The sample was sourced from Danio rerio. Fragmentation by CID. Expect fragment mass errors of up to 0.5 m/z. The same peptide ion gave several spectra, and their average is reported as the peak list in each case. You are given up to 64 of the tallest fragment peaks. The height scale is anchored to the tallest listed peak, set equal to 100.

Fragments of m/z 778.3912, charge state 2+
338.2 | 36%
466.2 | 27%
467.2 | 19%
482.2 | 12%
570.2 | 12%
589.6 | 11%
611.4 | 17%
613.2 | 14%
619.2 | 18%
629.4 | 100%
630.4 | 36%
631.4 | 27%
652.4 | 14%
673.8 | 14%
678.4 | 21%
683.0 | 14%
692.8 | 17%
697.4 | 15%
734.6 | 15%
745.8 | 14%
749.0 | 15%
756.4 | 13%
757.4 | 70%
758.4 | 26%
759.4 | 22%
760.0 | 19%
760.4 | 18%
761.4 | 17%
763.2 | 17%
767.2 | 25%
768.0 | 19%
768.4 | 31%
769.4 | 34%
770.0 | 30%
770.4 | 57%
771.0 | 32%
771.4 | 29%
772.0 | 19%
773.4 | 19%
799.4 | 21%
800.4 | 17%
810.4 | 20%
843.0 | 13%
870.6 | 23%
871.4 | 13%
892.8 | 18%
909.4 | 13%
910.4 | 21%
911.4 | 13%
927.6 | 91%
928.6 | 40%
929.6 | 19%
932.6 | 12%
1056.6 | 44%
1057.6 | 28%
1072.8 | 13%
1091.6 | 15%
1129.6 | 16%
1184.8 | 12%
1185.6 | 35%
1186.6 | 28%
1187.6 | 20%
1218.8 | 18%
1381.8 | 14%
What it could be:
  VTGLEEGLQYQYR - 99%
Mods: none
Formula: C69H106N18O23
Calculated monoisotopic mass: 1554.7678 Da
Bonds covered: 8 of 12
Order not fixed by the main ion series: V1-T2, G3-L4, E6-G7, Q9-Y10
Peaks accounted for: y2 = 338.2 | y3 = 466.2 | y5 = 757.4 | y6 = 870.6 | y8 = 1056.6 | y9 = 1185.6 | y11²⁺ = 678.4 | b8 = 799.4 | b11 = 1218.8 | b12 = 1381.8 | b6-H2O or y4-H2O = 611.4 | y4 or b6 = 629.4 | y7 or b9 = 927.6 | prec-H2O²⁺ = 769.4 | y5 iso1 = 758.4 | y6 iso1 = 871.4 | y8 iso1 = 1057.6 | y9 iso1 = 1186.6